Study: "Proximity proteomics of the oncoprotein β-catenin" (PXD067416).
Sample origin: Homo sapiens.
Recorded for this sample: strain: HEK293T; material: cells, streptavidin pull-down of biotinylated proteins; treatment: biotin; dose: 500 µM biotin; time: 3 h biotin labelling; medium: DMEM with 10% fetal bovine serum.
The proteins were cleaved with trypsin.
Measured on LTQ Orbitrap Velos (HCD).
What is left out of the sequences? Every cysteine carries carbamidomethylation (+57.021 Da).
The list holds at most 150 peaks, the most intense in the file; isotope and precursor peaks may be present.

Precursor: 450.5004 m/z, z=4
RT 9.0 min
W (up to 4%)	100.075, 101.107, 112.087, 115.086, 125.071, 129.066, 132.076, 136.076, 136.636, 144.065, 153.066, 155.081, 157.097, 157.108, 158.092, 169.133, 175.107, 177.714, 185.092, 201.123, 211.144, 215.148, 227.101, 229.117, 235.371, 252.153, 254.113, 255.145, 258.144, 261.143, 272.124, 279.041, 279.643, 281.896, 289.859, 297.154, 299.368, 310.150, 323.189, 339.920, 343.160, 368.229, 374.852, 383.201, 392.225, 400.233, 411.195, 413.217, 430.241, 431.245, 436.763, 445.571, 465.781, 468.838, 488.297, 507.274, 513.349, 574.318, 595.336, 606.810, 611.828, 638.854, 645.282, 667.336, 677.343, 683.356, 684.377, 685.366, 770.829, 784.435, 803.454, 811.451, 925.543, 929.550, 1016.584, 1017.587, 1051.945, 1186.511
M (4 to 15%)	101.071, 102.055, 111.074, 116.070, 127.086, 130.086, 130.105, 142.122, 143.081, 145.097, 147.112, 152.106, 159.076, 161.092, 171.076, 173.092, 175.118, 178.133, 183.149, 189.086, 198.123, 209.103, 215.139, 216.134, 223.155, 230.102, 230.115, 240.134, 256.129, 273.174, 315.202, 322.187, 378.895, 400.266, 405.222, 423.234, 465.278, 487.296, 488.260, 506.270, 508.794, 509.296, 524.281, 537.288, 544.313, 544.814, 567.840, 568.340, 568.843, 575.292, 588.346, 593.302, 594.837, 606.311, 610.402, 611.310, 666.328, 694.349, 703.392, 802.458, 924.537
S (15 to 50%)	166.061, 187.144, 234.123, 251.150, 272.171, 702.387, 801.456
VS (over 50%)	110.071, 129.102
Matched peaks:
immonium K: 101.11
immonium H: 110.07
immonium H isotope: 111.07
immonium R-17: 112.09
internal AT-28: 145.10
internal AT-18: 155.08
y1-18: 157.11
y1-17: 158.09
internal AS: 159.08
internal TS-28: 161.09
internal TS-18: 171.08
internal AT: 173.09
y1: 175.12
internal TS: 189.09
internal SK-18: 198.12
internal HA: 209.10
internal SK: 216.13
a2: 223.16
b2: 251.15
b2 isotope: 252.15
y2-17: 255.15
y2: 272.17
y2 isotope: 273.17
b6-18^2: 297.15
internal HAT: 310.15
internal SKV: 315.20
b3: 322.19
b3 isotope: 323.19
b8-18^2: 383.20
y7-18^2: 392.23
y3: 400.27
b4-18: 405.22
internal HATT: 411.20
b4: 423.23
y8^2: 465.28
y8^2 isotope: 465.78
y4: 487.30
y4 isotope: 488.30
b5-18: 506.27
b5-18 isotope: 507.27
y9^2: 508.79
y9^2 isotope: 509.30
b5: 524.28
y10^2: 544.31
y10^2 isotope: 544.81
y5: 588.35
b6-18: 593.30
y11^2: 594.84
y11^2 isotope: 595.34
b6: 611.31
y6-18: 684.38
y6-17: 685.37
b7-18: 694.35
y6: 702.39
y6 isotope: 703.39
y7-17: 784.44
y7: 801.46
y7 isotope: 802.46
y7 2nd isotope: 803.45
y8: 929.55
y9: 1016.58
y9 isotope: 1017.59
Proposed peptide: LHATTSTASKVNTSKPR, 99%
Modified residues: none
Theoretical neutral mass: 1797.9697 Da
Intensity explained: 52%
Backbone bonds with an ion: 15 of 16
Source protein: Zinc finger protein 280C (ZNF280C, Q8ND82)
Organism: Homo sapiens
Observed mass: 1797.972 Da